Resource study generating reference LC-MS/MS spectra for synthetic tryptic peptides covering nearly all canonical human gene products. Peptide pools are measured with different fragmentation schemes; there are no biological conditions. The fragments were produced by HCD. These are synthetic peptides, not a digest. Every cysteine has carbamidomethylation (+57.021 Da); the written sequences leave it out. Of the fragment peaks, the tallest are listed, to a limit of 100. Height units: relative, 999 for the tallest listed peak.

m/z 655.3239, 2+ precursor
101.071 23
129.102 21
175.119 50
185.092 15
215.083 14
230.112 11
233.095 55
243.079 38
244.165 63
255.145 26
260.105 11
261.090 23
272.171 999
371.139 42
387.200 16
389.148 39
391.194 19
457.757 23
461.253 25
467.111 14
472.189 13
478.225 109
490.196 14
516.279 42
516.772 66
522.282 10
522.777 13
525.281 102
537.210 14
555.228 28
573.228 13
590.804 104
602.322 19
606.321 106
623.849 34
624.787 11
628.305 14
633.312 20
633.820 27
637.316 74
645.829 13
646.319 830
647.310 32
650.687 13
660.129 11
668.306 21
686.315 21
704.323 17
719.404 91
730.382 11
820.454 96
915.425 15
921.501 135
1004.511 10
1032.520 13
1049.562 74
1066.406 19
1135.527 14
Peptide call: EMQTTLKSSER
Reliability: 0.99
Mods: none; Formula: C52H92N16O21S; Monoisotopic mass: 1308.6344 Da; Precursor mass error: -0.9 ppm; Bond coverage: 9 of 10; Precursor neutral mass: 1308.633 Da; Stretches of unproven order: S9-E10
Peak assignments: 101.07: immonium Q | 175.12: y1 | 230.11: int. QT | 233.10: a2 | 243.08: b2-H2O | 260.11: int. MQ | 261.09: b2 | 371.14: b3-H2O | 389.15: b3 | 391.19: y3 | 461.25: y8^2 | 472.19: b4-H2O | 478.23: y4 | 490.20: b4 | 516.28: y9-H2O^2 | 516.77: y9-NH3^2 | 525.28: y9^2 | 573.23: b5-H2O | 590.80: y10^2 | 606.32: y5 | 646.32: parent-H2O^2 | 686.32: b6-H2O | 704.32: b6 | 719.40: y6 | 820.45: y7 | 921.50: y8 | 1032.52: y9-NH3 | 1049.56: y9 | 1135.53: b10